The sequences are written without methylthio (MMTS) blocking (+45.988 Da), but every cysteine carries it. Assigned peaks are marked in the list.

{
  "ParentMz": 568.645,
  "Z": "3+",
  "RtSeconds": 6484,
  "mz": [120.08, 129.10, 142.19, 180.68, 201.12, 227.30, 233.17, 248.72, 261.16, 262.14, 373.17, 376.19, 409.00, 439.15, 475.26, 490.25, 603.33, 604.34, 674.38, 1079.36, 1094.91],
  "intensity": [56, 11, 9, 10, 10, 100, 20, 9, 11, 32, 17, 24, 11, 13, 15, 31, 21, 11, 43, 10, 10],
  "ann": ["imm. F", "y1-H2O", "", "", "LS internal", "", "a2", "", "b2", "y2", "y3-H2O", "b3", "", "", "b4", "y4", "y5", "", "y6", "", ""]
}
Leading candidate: FLDVLSQNLAIVEDK, 99%
Formula: C77H126N18O25
Bonds covered: 7 of 14
Neutral mass: 1702.913 Da

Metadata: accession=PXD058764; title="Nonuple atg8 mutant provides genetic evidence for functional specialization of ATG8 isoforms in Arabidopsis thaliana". Species: Arabidopsis thaliana. Recorded for this sample: strain: Col-0; material: seedlings, 7-day-old; extract: streptavidin pull-down of biotinylated proteins, on-bead trypsin digest. Cleavage enzyme: trypsin. Spectra were acquired by HCD fragmentation; the instrument was Orbitrap Exploris 480.